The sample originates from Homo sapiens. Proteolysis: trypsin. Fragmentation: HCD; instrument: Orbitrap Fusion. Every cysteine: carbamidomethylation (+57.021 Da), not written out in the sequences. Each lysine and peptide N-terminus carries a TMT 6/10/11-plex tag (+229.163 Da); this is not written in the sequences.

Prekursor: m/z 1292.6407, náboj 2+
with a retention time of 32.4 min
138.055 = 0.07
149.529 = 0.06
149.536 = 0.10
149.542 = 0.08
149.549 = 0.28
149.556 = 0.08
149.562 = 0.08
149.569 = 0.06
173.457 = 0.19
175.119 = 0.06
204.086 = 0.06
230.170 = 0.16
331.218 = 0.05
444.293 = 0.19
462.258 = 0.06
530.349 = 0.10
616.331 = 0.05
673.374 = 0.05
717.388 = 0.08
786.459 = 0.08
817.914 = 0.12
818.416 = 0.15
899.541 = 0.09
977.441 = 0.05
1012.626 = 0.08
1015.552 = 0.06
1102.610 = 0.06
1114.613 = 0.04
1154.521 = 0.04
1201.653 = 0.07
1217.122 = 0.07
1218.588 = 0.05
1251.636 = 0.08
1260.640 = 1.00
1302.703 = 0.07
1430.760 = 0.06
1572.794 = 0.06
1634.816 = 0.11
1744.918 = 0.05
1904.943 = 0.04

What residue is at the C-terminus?
R, arginine.

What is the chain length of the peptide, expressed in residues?
It has 23 residues.

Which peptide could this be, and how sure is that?
* TMM[Oxidation]ACGGSIQTSVNALSADVLGR - highly likely, 90%
* TM[Oxidation]MACGGSIQTSVNALSADVLGR - less likely, 5%
The site of the modification is ambiguous.

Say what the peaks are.
y1 at 175.119; tag ion at 230.170; b1 at 331.218; y4 at 444.293; b2 at 462.258; b4-CH4SO at 616.331; y7 at 717.388; b8-CH4SO at 977.441; y10 at 1015.552; y11 at 1114.613; b9 at 1154.521; y12 at 1201.653; b10-CH4SO at 1218.588; prec-CH4SO^2+ at 1260.640; y13 at 1302.703; y14 at 1430.760; y18 at 1744.918; y19 at 1904.943
Probable second peptide in the scan: SGLGELILPENEPGSSIMPGK, charge 2, m/z 1292.21; its peaks: y3 at 530.349; b5 at 673.374; b6 at 786.459; b7 at 899.541; b8 at 1012.626; y9 at 1102.610